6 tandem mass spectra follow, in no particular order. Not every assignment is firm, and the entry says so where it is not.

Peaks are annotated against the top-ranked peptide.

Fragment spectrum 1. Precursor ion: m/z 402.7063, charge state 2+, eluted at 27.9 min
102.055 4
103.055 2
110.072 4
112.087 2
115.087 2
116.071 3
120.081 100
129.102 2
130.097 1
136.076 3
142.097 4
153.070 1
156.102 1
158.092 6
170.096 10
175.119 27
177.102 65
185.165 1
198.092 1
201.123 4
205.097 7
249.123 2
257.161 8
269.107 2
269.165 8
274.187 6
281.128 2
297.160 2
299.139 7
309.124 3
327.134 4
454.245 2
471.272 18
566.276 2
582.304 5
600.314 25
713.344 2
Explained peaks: -
Sequence: no reliable match

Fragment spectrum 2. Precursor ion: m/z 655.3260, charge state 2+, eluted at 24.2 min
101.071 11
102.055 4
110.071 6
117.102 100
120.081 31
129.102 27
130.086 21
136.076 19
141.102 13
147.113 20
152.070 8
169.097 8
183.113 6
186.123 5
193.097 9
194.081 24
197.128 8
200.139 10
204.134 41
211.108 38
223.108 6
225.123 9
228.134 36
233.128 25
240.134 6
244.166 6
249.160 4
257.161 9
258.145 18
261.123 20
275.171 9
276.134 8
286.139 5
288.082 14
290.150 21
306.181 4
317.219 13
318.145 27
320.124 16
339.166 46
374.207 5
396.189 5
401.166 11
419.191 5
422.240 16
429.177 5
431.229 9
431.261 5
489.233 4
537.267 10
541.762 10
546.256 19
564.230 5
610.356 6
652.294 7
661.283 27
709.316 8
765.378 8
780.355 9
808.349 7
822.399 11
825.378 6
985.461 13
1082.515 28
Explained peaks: 101.071 [imm(Q)], 120.081 [imm(F)], 129.102 [y(1)-H2O], 130.086 [y(1)-NH3], 136.076 [imm(Y)], 147.113 [y(1)], 200.139 [a(2)], 211.108 [b(2)-NH3], 228.134 [b(2)], 257.161 [y(2)-H2O], 258.145 [y(2)-NH3], 275.171 [y(2)], 374.207 [int(PYL)], 401.166 [int(LD[Carbamidomethyl]D)], 422.240 [y(3)], 537.267 [y(4)], 541.762 [y(8)²⁺], 546.256 [int(PYLD[Carbamidomethyl])], 564.230 [int(YLD[Carbamidomethyl]D)], 661.283 [int(PYLD[Carbamidomethyl]D)], 709.316 [y(5)], 808.349 [int(PYLD[Carbamidomethyl]DF)], 822.399 [y(6)], 985.461 [y(7)], 1082.515 [y(8)]
Sequence: VQPYLD[Carbamidomethyl]DFQK - likely

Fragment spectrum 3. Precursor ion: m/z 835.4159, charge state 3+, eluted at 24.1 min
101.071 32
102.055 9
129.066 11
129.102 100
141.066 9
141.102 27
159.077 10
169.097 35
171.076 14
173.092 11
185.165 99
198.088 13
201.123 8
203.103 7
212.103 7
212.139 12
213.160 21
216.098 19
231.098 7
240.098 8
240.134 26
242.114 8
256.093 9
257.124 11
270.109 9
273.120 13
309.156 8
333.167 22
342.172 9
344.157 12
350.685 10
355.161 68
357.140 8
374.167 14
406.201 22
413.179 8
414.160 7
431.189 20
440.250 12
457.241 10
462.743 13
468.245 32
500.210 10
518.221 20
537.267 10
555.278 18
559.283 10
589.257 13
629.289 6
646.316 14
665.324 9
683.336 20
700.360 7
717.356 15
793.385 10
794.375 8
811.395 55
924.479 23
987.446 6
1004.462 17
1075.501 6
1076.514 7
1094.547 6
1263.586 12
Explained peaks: 101.071 [a(2)], 129.066 [b(2)], 212.103 [b(3)-H2O], 257.124 [y(2)-H2O], 559.283 [y(5)], 665.324 [b(13)-NH3²⁺], 717.356 [b(14)²⁺], 1094.547 [y(19)²⁺]
Sequence: AGTSPGTPNRIFFSDIHFGNIQQ - possible

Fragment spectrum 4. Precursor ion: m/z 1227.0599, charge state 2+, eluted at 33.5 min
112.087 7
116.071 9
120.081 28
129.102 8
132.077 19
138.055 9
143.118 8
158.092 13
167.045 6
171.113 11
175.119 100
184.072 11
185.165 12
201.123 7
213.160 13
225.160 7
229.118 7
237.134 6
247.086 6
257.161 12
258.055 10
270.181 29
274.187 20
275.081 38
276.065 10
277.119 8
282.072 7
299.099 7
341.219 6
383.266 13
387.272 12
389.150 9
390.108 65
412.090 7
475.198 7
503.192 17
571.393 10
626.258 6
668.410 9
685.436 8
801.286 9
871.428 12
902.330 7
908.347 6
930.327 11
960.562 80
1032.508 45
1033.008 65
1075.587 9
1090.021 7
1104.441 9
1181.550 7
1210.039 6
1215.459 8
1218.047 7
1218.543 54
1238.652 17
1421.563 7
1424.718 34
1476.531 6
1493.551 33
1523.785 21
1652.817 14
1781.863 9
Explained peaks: -
Sequence: none found

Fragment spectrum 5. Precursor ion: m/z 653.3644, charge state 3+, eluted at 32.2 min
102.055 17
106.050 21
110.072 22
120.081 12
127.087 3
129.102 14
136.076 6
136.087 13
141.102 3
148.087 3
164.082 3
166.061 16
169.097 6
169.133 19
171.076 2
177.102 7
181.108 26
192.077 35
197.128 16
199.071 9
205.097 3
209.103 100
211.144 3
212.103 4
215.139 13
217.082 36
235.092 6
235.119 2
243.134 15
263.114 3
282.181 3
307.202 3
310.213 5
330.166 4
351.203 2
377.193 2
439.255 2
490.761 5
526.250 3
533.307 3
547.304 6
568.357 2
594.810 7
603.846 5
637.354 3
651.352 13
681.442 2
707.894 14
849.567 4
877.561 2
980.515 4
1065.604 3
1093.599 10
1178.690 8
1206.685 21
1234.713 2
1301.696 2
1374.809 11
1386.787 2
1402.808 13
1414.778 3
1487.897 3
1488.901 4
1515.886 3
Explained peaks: 102.055 [imm(E)], 106.050 [y(1)], 110.072 [imm(H)], 141.102 [int(PA-CO)], 169.097 [int(PA)], 169.133 [int(PV-CO)], 181.108 [a(2)], 197.128 [int(PV)], 209.103 [b(2)], 211.144 [int(LP)], 215.139 [int(LE-CO)], 217.082 [y(2)-H2O], 235.092 [y(2)], 235.119 [int(HP)], 243.134 [int(LE)], 282.181 [int(PAL)], 310.213 [int(LPV)], 330.166 [y(3)-H2O], 377.193 [b(4)], 439.255 [int(PVLE)], 526.250 [int(PALED)], 594.810 [b(11)²⁺], 651.352 [b(12)²⁺], 707.894 [b(13)²⁺], 1301.696 [b(12)], 1386.787 [a(13)], 1414.778 [b(13)]
Sequence: AHPALEDLRQGLLPVLES - probable
Chemical formula: C87H144N24O27 | Precursor error: +4.1 ppm | Cleavages seen: 7 of 17 | From protein: Apolipoprotein A-I (APOA1, A0A9L0RR06)

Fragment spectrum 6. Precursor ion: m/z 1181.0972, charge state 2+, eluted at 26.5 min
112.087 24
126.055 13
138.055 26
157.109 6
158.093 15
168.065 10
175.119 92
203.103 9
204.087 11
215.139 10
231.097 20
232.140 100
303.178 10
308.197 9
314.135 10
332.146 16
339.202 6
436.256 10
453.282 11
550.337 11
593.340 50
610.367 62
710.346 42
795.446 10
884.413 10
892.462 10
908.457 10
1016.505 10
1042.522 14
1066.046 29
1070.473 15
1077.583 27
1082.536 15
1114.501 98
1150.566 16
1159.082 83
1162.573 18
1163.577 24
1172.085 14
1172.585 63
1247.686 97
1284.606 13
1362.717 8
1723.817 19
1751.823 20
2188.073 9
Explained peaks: 112.087 [imm(R-NH3)], 157.109 [y(1)-H2O], 158.093 [y(1)-NH3], 175.119 [y(1)], 203.103 [a(2)], 215.139 [int(TI)], 231.097 [b(2)], 303.178 [y(2)], 308.197 [int(PPI)], 314.135 [b(3)-H2O], 332.146 [b(3)], 339.202 [int(PIQ)], 436.256 [int(QPPI)], 593.340 [y(5)-NH3], 610.367 [y(5)], 795.446 [y(7)], 892.462 [y(8)-NH3], 908.457 [y(17)²⁺], 1066.046 [y(20)²⁺], 1077.583 [y(10)], 1114.501 [b(10)], 1172.085 [parent-H2O²⁺], 1172.585 [parent-NH3²⁺], 1247.686 [y(12)], 1284.606 [b(12)], 1723.817 [a(17)], 1751.823 [b(17)]
Sequence: TETITGFQVDAVPANGQPPIQR and a sodium ion in place of a proton (+21.982 Da), position not fixed by the fragments - possible

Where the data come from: Derived from Equus caballus. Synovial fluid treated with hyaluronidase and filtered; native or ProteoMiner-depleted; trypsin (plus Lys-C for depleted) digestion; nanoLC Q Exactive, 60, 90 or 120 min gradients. Protein digestion was performed with trypsin. Spectrometer: Q Exactive.